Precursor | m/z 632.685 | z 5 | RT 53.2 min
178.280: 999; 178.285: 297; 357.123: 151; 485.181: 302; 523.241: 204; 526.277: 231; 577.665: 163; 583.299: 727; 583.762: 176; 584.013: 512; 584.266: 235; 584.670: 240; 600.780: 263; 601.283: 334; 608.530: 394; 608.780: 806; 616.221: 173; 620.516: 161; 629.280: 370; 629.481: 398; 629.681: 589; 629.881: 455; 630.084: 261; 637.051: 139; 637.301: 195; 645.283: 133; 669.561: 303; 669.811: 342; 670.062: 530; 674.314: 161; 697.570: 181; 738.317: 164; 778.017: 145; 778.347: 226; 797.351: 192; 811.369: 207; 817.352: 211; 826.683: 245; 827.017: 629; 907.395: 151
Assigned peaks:
y4: 526.277
y5: 583.299
y10 2+: 600.780
y11 2+: 674.314
y13 3+: 523.241
y20 3+: 778.017
y25 5+: 584.266
b3: 357.123
b4: 485.181
b5: 616.221
b21 3+: 826.683
parent-NH3 5+: 629.280
y10 2+ isotope: 601.283
parent-NH3 5+ isotope: 629.481
parent-NH3 5+ 2nd isotope: 629.681
parent-NH3 5+ 3rd isotope: 629.881
y20 3+ isotope: 778.347
b21 3+ isotope: 827.017
Plausible peptides:
1) (-17.03)-QMNQMIVHRGPDSDGYFHDEHVGFGFR 0.90
Modified residues: cyclisation to pyroglutamate on the N-terminus
Elemental formula: C139H195N41O41S2
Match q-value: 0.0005
Protein: Asparagine synthetase [glutamine-hydrolyzing] 1 (asnB, P54420)
Observed mass: 3158.389 Da

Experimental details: Species of origin: Bacillus subtilis subsp. subtilis str. 168. The sample: strain: 168; material: cells, soluble proteome; treatment: in-cell crosslinking with DSSO; extract: crosslinked peptides enriched by cation exchange and size exclusion chromatography. Peptides were generated by digestion with trypsin. Note that the instrument was Orbitrap Fusion Lumos.